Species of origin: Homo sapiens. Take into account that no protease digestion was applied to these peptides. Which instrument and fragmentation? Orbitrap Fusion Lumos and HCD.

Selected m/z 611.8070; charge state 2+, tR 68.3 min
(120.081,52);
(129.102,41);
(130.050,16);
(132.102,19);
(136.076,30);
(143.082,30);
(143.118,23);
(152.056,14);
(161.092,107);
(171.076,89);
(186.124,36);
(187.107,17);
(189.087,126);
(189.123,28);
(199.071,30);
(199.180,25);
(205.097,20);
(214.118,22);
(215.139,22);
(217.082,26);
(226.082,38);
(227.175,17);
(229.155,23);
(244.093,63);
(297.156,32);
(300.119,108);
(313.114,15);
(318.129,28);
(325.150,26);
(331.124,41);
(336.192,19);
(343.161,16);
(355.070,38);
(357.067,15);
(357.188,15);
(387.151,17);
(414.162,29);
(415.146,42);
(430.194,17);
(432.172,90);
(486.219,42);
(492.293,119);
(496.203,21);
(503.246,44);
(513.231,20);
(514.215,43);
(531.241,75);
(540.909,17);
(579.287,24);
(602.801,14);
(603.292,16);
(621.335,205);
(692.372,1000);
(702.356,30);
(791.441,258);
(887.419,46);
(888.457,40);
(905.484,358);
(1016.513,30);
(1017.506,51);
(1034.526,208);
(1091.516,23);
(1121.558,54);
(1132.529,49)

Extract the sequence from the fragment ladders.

A neutral mass of 1221.599 Da follows from the precursor at m/z 611.8070 with charge 2+.

y ladder (C-terminus first), start = water + proton (19.018):
y1 132.102: +113.084 = L/I
y2 189.123: +57.021 = G
y3 336.192: +147.069 = F
y4 492.293: +156.101 = R
y5 621.335: +129.042 = E
y6 692.372: +71.037 = A
y7 791.441: +99.069 = V
y8 905.484: +114.043 = N
y9 1034.526: +129.042 = E
y10 1121.558: +87.032 = S
From the end of the y ladder to the whole peptide (MH+): 101.05 = T

The b ladder begins at 1.007 (a proton) and is read from the N-terminus:
b2 189.087: +188.080 = a gap consistent with G + M, or S + T
b3 318.129: +129.042 = E
b4 432.172: +114.043 = N
b5 531.241: +99.069 = V
b? 887.419: +356.178 = an unread stretch
b? 1091.516: +204.097 = a gap consistent with F + G
What remains between the final b ion and the whole peptide (MH+, less water)? 113.08 = L/I

TSENVAERFGI is the matched peptide, and its calculated mass is 1221.599 Da. The steps do not tell L from I, so the letters chosen there are not shown by the ladders.

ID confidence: confident, 99%
Matched peaks: 120.081 = imm(F) | 132.102 = y1 | 161.092 = a2 | 171.076 = b2-H2O | 186.124 = internal NV-CO | 189.087 = b2 | 189.123 = y2 | 199.071 = internal SE-H2O | 205.097 = internal FG | 214.118 = internal NV | 217.082 = internal SE | 226.082 = internal EN-H2O | 244.093 = internal EN | 300.119 = b3-H2O | 313.114 = internal SEN-H2O | 318.129 = b3 | 325.150 = internal ENV-H2O | 331.124 = internal SEN | 336.192 = y3 | 343.161 = internal ENV | 357.188 = internal AER | 414.162 = b4-H2O | 415.146 = b4-NH3 | 430.194 = internal SENV | 432.172 = b4 | 492.293 = y4 | 503.246 = a5 | 513.231 = b5-H2O | 514.215 = b5-NH3 | 531.241 = b5 | 602.801 = parent-H2O++ | 603.292 = parent-NH3++ | 621.335 = y5 | 692.372 = y6 | 791.441 = y7 | 887.419 = b8 | 888.457 = y8-NH3 | 905.484 = y8 | 1016.513 = y9-H2O | 1017.506 = y9-NH3 | 1034.526 = y9 | 1091.516 = b10 | 1121.558 = y10